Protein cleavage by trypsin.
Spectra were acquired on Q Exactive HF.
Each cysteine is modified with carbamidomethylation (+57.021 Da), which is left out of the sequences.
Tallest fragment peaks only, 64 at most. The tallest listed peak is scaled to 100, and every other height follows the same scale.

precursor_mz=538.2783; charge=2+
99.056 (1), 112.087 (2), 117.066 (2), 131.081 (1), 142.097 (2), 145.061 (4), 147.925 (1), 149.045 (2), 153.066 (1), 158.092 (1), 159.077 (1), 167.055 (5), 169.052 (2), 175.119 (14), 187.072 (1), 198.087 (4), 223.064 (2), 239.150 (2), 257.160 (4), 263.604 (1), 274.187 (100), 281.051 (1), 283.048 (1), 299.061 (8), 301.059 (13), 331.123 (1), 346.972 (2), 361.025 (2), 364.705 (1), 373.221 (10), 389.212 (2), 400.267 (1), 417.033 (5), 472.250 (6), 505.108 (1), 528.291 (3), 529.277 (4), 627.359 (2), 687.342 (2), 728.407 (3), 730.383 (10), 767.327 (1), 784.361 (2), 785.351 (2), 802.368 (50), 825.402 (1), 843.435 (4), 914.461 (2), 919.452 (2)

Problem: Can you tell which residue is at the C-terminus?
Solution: Arginine (R).

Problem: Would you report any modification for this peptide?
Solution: Nope.

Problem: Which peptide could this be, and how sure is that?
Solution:
- GSADTVRDVR, confident

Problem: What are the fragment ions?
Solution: 274.187 is y2; 802.368 is b8; 175.119 is y1; 373.221 is y6(2+); 472.250 is internal DTVR; 198.087 is b3-18; 843.435 is y7-17; 529.277 is prec-18(2+); 145.061 is b2; 257.160 is y2-17; 728.407 is y6-17; 528.291 is y4-17; 687.342 is b7; 914.461 is y8-17; 389.212 is y3; 627.359 is y5-17; 784.361 is b8-18; 112.087 is R-17 immonium; 117.066 is a2; 785.351 is b8-17; 158.092 is y1-17; 131.081 is internal SA-28; 331.123 is b4; 159.077 is internal SA; 364.705 is y6-17(2+); 187.072 is internal AD

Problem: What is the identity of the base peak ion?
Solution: The ion y2 accounts for m/z 274.187: the last 2 residues (VR), charge 1+.